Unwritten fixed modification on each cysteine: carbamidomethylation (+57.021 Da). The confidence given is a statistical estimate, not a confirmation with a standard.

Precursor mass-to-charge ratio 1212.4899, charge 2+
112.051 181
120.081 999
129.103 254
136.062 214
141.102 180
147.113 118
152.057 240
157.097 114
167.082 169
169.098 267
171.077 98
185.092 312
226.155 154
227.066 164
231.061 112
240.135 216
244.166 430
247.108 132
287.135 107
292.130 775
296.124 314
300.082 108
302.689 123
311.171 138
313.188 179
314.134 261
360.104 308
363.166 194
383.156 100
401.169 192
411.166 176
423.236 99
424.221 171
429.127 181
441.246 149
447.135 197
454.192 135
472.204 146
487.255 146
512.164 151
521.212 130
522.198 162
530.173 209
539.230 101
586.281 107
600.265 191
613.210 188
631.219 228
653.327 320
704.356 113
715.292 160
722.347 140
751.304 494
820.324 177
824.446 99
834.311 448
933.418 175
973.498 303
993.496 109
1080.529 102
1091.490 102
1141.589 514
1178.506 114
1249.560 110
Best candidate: SGFAPSESAQDASSALS[+79.9663]PDQS[+79.9663]PK
Confidence: 98%
Alternative assignments: none
Modifications: phosphorylation on S17 and phosphorylation on S21; Formula: C94H148N26O45P2; Calculated mass: 2422.9567 Da; Mass error: +3.5 ppm; Explained intensity: 47%; Order taken from the database: S1-F3, P5-S17, P18-Q20
Peak identities: 120.081 is F immonium | 129.103 is y1-H2O | 147.113 is y1 | 226.155 is y2-H2O | 244.166 is y2 | 287.135 is int. SAQ | 292.130 is b3 | 296.124 is int. PSE-H2O | 313.188 is y3-H3PO4 | 314.134 is int. PSE | 363.166 is b4 | 401.169 is int. PSES | 411.166 is y3 | 441.246 is y4-H3PO4 | 472.204 is int. PSESA | 521.212 is y4-H2O | 522.198 is y4-NH3 | 600.265 is int. PSESAQ | 653.327 is y6-H3PO4 | 751.304 is y6 | 820.324 is y7-H3PO4 | 933.418 is y8-H3PO4 | 1178.506 is y11-H3PO4 | 1249.560 is y12-H3PO4

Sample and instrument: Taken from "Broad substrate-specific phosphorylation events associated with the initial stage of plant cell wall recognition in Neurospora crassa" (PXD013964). The sample is from Neurospora crassa. The sample: strain: FGSC 2489; genotype: wild type; medium: Vogel's salts, pre-grown on 2% sucrose; treatment: D-xylose; dose: 2 mM; time: 2 minute; extract: IMAC phosphopeptide enrichment. Tandem mass spectra were obtained on Q Exactive.